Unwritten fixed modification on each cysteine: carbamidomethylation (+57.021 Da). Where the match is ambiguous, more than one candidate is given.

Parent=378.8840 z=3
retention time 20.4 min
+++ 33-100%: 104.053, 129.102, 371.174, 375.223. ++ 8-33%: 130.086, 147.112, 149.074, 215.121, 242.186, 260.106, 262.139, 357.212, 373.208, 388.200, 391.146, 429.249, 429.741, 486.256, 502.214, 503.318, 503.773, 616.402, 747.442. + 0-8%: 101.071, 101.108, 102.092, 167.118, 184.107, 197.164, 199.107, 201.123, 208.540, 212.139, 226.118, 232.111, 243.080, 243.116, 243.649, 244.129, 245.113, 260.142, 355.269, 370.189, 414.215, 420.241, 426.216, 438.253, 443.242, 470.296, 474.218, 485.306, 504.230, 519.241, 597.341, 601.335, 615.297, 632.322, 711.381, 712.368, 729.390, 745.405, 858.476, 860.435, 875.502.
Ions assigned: 147.112 y1 | 262.139 y2 | 375.223 y3 | 503.318 y4 | 616.402 y5 | 747.442 y6 | 875.502 y7 | 438.253 y7++ | 503.773 y8++ | 260.142 b2 | 388.200 b3 | 519.241 b4 | 632.322 b5 | 129.102 y1-H2O | 130.086 y1-NH3 | 244.129 y2-H2O | 245.113 y2-NH3 | 357.212 y3-H2O | 485.306 y4-H2O | 243.649 y4-NH3++ | 858.476 y7-NH3 | 429.249 y7-H2O++ | 429.741 y7-NH3++ | 243.116 b2-NH3 | 370.189 b3-H2O | 371.174 b3-NH3 | 502.214 b4-NH3 | 615.297 b5-NH3 | 486.256 b8-NH3++ | 101.108 a1 | 373.208 parent-NH3+++ | 232.111 int(MQ-CO) | 242.186 int(LK) | 260.106 int(MQ) | 355.269 int(LKL) | 391.146 int(MQM) | 470.296 int(LKLD) | 504.230 int(MQML) | 101.071 Q immonium | 104.053 M immonium
Top hit: KMQMLKLDK [confident]
Explained intensity: 85%; Bonds covered: 8 of 8; Measured neutral mass: 1133.630 Da; Residues whose order the peaks leave open: none

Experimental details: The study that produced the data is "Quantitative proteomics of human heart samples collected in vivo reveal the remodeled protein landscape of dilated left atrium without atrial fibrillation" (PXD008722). The sample analysed here came from Homo sapiens. The peptides result from digestion with trypsin. Spectra from Q Exactive, fragmentation method HCD.